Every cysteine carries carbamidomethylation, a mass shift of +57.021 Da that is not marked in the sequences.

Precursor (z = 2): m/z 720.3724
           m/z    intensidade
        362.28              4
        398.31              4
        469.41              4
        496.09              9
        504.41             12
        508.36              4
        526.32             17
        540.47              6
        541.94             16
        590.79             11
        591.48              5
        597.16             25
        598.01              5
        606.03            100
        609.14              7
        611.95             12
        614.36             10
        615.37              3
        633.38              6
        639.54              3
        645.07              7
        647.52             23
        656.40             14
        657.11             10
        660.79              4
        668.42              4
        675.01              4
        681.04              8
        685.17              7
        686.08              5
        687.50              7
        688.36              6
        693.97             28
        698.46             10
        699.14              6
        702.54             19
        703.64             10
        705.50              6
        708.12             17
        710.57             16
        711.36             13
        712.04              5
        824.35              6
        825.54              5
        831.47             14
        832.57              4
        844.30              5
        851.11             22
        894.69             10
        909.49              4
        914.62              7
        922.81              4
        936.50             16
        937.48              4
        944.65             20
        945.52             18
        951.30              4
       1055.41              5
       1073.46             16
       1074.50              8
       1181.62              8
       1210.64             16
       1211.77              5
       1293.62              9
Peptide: no peptide assigned
Precursor neutral mass: 1438.730 Da

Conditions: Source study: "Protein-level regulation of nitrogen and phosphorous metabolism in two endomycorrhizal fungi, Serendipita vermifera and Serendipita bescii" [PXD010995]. Origin (species): Serendipita vermifera MAFF 305830. Recorded for this sample: method: 2D LC-MS/MS, LTQ Orbitrap. Enzymatic digestion was performed using trypsin. The fragment scans are low resolution (about ±0.5 m/z).